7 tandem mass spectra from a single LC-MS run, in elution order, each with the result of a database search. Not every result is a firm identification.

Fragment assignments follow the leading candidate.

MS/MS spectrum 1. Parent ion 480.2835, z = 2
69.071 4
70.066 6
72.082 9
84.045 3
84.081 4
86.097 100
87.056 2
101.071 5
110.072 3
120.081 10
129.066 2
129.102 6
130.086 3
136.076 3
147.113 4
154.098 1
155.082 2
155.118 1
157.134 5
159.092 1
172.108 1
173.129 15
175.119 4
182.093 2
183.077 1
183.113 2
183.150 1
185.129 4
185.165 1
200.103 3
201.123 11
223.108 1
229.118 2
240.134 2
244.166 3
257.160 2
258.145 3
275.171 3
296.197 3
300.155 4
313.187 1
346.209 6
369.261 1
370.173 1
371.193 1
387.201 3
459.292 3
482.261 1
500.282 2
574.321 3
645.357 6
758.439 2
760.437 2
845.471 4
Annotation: none made
First choice: unidentified

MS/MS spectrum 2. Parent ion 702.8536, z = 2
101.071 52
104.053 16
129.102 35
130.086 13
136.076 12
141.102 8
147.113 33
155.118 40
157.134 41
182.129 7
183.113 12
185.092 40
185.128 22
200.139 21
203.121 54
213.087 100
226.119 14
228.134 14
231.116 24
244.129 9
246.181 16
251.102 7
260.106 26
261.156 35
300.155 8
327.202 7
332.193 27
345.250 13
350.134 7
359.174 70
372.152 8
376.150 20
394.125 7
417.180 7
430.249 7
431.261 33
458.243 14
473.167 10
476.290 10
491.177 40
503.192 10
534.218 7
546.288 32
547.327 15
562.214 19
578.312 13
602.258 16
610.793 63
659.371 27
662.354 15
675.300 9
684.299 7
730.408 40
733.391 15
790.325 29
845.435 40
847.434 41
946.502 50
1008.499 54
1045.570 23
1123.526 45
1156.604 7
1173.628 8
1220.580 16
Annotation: none made
First choice: no peptide assigned
A peptide near this m/z would explain some peaks: VMQVVNADAMVVK, charge 2, m/z 702.37; its peaks: 147.113 is y1; 231.116 is b2; 246.181 is y2; 345.250 is y3; 359.174 is b3; 458.243 is b4; 476.290 is y4; 547.327 is y5; 662.354 is y6; 733.391 is y7; 847.434 is y8; 946.502 is y9; 1045.570 is y10; 1173.628 is y11

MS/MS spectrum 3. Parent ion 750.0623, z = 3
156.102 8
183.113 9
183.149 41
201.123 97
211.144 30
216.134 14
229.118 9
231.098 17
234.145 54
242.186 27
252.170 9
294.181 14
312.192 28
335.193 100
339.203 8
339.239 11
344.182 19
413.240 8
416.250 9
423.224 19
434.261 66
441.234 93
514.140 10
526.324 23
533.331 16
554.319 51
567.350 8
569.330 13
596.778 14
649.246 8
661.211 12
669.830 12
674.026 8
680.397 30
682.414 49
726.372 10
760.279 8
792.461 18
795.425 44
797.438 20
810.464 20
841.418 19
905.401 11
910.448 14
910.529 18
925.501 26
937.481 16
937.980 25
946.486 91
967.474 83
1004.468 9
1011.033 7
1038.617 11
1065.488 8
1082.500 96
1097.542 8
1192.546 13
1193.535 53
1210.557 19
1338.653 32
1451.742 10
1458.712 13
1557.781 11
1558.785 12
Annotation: none made
First choice: no reliable match

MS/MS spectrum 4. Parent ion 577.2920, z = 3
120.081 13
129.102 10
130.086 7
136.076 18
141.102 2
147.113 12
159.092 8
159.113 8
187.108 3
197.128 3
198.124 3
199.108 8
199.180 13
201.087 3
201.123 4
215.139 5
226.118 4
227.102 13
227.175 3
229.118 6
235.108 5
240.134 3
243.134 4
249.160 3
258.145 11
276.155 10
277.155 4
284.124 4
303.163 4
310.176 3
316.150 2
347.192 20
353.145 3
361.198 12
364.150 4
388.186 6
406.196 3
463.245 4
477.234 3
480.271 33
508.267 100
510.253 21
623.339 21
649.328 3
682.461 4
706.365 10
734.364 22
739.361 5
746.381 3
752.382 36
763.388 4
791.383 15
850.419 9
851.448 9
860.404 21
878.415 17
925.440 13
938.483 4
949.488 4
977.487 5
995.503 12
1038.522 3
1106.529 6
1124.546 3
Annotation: none made
First choice: no confident match

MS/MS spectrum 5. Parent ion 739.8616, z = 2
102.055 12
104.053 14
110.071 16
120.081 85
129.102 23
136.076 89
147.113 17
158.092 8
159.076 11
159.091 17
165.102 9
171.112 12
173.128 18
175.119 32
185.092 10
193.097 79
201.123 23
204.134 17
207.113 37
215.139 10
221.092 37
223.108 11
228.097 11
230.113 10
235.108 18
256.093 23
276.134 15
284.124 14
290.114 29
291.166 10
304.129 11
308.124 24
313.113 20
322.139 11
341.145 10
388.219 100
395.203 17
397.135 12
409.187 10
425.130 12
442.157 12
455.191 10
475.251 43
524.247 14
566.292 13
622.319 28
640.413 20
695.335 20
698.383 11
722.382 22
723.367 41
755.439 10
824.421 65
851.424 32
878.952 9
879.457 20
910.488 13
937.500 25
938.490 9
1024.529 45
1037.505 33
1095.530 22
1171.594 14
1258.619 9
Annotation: none made
First choice: no peptide assigned

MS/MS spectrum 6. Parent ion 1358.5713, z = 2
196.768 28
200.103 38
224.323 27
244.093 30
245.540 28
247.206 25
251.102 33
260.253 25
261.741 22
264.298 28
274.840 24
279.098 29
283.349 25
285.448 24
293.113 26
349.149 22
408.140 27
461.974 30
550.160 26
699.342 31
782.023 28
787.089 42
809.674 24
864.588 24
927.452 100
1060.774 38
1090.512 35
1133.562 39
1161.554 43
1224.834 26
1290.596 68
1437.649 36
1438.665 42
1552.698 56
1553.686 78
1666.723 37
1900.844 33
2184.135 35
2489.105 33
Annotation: none made
First choice: none found

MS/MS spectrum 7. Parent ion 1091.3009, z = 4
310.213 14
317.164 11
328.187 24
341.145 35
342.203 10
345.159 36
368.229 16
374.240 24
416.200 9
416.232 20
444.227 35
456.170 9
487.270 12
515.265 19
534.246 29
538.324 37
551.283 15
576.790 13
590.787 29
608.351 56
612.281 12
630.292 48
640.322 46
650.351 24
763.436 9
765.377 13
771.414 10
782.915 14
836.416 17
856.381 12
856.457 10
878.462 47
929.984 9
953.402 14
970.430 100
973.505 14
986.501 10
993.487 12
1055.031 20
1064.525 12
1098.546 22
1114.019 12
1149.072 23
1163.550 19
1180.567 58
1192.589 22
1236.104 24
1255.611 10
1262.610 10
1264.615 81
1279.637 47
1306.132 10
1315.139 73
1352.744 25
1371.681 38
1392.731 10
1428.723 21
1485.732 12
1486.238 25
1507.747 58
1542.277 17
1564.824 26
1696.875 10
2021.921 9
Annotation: none made
First choice: unidentified

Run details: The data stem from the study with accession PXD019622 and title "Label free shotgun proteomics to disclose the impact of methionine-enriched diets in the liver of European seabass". Sample from Dicentrarchus labrax. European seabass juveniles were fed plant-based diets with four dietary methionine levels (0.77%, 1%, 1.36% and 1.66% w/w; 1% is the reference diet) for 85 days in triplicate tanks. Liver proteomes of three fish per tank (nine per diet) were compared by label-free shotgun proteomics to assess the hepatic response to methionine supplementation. Sample conditions: material: liver; time: 85 days of feeding. Proteolytic enzyme: trypsin. The mass spectrometer used for acquisition was Q Exactive.